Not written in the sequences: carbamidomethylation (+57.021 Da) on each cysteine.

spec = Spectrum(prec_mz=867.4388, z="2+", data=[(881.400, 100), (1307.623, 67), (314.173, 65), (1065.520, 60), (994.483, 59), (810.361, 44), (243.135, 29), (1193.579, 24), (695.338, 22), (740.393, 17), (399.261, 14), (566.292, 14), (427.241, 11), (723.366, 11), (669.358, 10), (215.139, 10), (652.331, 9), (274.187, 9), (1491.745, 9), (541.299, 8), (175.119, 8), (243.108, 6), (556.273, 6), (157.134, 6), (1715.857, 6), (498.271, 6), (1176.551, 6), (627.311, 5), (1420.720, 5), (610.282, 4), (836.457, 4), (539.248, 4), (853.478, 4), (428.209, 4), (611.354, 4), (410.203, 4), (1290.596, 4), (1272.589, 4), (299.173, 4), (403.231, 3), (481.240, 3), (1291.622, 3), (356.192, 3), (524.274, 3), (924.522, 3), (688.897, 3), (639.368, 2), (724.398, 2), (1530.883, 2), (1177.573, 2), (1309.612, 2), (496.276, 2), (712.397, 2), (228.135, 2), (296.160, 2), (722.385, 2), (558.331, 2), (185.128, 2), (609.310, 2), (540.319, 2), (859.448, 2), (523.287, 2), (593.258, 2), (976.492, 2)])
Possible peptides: {"IEAINQAIAN[Deamidated]EYEVR": "99%"}
Modified residues: deamidation on N10 | Chemical formula: C75H120N20O27 | Theoretical neutral mass: 1732.8632 Da | Intensity explained: 86% | Cleavages seen: 13 of 14 | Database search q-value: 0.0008 | Taxon: Homo sapiens | Measured neutral mass: 1732.863 Da | Order not fixed by the main ion series: I1-E2
Fragment assignments: 881.400 y7; 1307.623 y11; 314.173 b3; 1065.520 y9; 994.483 y8; 810.361 y6; 243.135 b2; 1193.579 y10; 695.338 y5; 740.393 b7; 566.292 y4; 723.366 b7-NH3; 669.358 b6; 215.139 a2; 652.331 b6-NH3; 274.187 y2; 1491.745 y13; 541.299 b5; 175.119 y1; 243.108 int. NQ; 157.134 int. AI-CO; 1176.551 y10-NH3; 1420.720 y12; 836.457 b8-NH3; 853.478 b8; 1290.596 y11-NH3; 299.173 int. AIN; 403.231 y3; 356.192 int. INQ; 524.274 b5-NH3; 924.522 b9; 712.397 a7; 228.135 int. IN; 296.160 b3-H2O; 722.385 b7-H2O; 185.128 int. AI; 523.287 b5-H2O

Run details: The sample originates from Homo sapiens. Recorded for this sample: strain: HEK293T; material: cell lysate immunoprecipitate; genotype: overexpression of tagged ZMYND8, ubiquitin and SPOP. The enzyme used for digestion was trypsin. Instrument for these spectra: LTQ Orbitrap Elite. Peaks come from MaxQuant's processed lists, in which most multiply charged fragments are given as 1+.